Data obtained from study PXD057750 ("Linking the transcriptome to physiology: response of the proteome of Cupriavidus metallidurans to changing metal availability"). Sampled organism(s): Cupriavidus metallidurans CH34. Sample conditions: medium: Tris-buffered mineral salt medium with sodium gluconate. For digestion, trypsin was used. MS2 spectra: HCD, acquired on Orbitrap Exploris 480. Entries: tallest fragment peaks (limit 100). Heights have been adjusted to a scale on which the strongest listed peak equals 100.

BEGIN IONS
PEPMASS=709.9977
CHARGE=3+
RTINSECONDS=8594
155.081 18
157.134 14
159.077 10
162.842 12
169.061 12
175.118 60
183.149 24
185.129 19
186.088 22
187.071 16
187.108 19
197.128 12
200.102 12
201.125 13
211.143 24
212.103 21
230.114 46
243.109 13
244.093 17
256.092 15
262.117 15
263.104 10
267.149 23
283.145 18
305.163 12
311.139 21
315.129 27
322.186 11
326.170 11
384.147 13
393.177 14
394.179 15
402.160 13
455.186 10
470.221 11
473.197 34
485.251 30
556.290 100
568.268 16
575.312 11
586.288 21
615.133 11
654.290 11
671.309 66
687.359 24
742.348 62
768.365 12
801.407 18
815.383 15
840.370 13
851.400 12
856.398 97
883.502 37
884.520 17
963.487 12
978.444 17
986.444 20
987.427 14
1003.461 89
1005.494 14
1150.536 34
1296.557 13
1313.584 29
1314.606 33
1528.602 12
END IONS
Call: AGADSAITQYFFNADAYFR
P(correct): 99%
Mods: none
Explained intensity: 69%
Protein's organism: Cupriavidus metallidurans
Peak labels: 556.290: y4; 856.398: y7; 1003.461: y8; 671.309: y5; 742.348: y6; 175.118: y1; 230.114: internal TQ; 473.197: b6; 1150.536: y9; 485.251: y3; 1313.584: y10; 315.129: b4; 186.088: internal NA; 311.139: internal YF; 586.288: b7; 212.103: internal TQ-H2O; 986.444: y8-NH3; 185.129: internal AI; 283.145: internal YF-CO; 978.444: b10; 244.093: internal GAD; 568.268: b7-H2O; 187.071: internal AD; 262.117: internal FN; 815.383: b9; 157.134: internal AI-CO; 393.177: internal TQY; 1296.557: y10-NH3; 384.147: b5-H2O; 402.160: b5; 305.163: y2-NH3; 200.102: b3; 654.290: y5-NH3; 322.186: y2; 455.186: b6-H2O; 159.077: internal SA